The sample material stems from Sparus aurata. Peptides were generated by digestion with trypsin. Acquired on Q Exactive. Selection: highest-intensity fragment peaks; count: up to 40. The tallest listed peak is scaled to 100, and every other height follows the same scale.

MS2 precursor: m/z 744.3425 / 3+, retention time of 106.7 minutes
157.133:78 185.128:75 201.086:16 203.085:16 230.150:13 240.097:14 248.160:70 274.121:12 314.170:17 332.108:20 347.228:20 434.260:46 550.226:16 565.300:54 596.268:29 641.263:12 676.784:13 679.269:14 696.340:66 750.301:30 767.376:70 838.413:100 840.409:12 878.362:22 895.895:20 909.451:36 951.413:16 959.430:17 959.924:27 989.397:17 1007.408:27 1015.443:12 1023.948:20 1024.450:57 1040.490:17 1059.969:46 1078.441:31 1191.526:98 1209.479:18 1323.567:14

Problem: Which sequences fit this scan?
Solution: LAEQAERYDDMAAAMMSVTK
Probability correct: 99%

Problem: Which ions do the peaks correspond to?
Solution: 248.160 [y2]; 347.228 [y3]; 434.260 [y4]; 565.300 [y5]; 696.340 [y6]; 767.376 [y7]; 838.413 [y8]; 909.451 [y9]; 1040.490 [y10]; 959.430 [y17^2+]; 1023.948 [y18^2+]; 185.128 [b2]; 314.170 [b3]; 1191.526 [b10]; 596.268 [b10^2+]; 230.150 [y2-H2O]; 1015.443 [y18-NH3^2+]; 157.133 [a2]; 201.086 [int(AE)]; 203.085 [int(MA)]; 274.121 [int(MAA)]; 550.226 [int(RYDD)]; 959.924 [y17^2+ 13C]

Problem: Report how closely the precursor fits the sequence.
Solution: Referenced to the computed m/z of 744.3429, the error is -0.5 ppm.

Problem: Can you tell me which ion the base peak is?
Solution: At m/z 838.413: y8, corresponding to the last 8 residues (AAMMSVTK), charge 1+.

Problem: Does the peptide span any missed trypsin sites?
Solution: The enzyme failed to cut after R7, giving a count of 1.

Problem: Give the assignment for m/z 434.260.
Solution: Ion: y4. m/z: 434.260. Corresponds to the last 4 residues (SVTK), charge 1+.